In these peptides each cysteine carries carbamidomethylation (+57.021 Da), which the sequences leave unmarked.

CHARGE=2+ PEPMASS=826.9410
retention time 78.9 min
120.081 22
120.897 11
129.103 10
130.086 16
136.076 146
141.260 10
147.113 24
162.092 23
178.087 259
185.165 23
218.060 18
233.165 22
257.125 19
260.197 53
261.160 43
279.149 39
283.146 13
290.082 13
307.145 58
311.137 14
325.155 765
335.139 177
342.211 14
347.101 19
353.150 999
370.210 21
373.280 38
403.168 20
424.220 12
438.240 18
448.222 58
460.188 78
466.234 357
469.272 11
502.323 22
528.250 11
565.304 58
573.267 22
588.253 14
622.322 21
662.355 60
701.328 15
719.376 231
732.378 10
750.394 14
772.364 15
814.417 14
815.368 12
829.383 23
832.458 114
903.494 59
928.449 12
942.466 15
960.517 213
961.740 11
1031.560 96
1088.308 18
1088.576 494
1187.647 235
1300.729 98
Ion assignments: 147.113 is y1 +K, 260.197 is y2 +L, 373.280 is y3 +L, 502.323 is y4 +E, 662.355 is y5 +C, 719.376 is y6 +G, 832.458 is y7 +I, 903.494 is y8 +A, 960.517 is y9 +G, 1031.560 is y10 +A, 1088.576 is y11 +G, 1187.647 is y12 +V, 1300.729 is y13 +L, 353.150 is b2 +[Acetyl]-YF, 466.234 is b3 +L, 565.304 is b4 +V, 622.322 is b5 +G, 129.103 is y1-H2O, 130.086 is y1-NH3, 335.139 is b2-H2O, 448.222 is b3-H2O, 732.378 is b7-H2O, 178.087 is a1, 325.155 is a2, 438.240 is a3, 218.060 is internal GC, 233.165 is internal FL-CO, 257.125 is internal GAGA, 261.160 is internal FL, 290.082 is internal CE, 347.101 is internal GCE, 460.188 is internal IGCE, 120.081 is F immonium, 136.076 is Y immonium
Peptide: [Acetyl]-YFLVGAGAIGCELLK (85%)
Modifications: acetylation on the N-terminus
Molecular formula: C77H121N17O21S
Theoretical neutral mass: 1651.8644 Da
Matched intensity: 91%
Protein match: Ubiquitin-like modifier-activating enzyme 1 (UBA1, P22314)
Organism: Homo sapiens
Stretches of unproven order: Y1-F2

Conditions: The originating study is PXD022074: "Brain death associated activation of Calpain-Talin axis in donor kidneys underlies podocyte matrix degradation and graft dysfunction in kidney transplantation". This one is from Homo sapiens. The proteins had been digested by trypsin. These spectra were measured on Q Exactive HF.